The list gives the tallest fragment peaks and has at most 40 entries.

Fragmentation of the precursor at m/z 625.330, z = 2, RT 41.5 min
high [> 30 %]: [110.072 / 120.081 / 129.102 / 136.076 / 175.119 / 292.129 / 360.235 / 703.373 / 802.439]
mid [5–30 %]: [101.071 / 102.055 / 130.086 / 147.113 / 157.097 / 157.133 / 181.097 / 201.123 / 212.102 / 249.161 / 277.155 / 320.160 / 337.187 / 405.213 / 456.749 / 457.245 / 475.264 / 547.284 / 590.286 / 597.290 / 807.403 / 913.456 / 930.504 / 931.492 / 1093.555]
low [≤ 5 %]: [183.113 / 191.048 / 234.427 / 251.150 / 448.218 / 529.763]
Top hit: [Carbamyl]-LYQVLDDGKR (99%)
Elemental formula: C54H88N16O18; Matched intensity: 71%; From protein: Nesprin-1 (SYNE1, Q8NF91); Residues: 6746-6755; Organism: Homo sapiens; Order not shown by the fragments: G8-K9
Annotation: 175.119 (y1+), 360.235 (y3+), 475.264 (y4+), 590.286 (y5+), 703.373 (y6+), 802.439 (y7+), 930.504 (y8+), 1093.555 (y9+), 157.097 (b1+), 320.160 (b2+), 448.218 (b3+), 547.284 (b4+), 457.245 (y4-H2O+), 913.456 (y8-NH3+), 456.749 (y8-H2O++), 529.763 (b9-NH3++), 129.102 (a1+), 292.129 (internal-YQ), 101.071 (immonium Q), 136.076 (immonium Y)

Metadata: The sample was sourced from Homo sapiens. Sample conditions: material: lung tissue; clinical group: lung squamous cell carcinoma tumor; method: label-free LC-MS/MS, Q Exactive, basic reversed-phase fractionation; fraction: bRPLC fraction 03. Proteolytic enzyme: trypsin. The fragments were produced by HCD.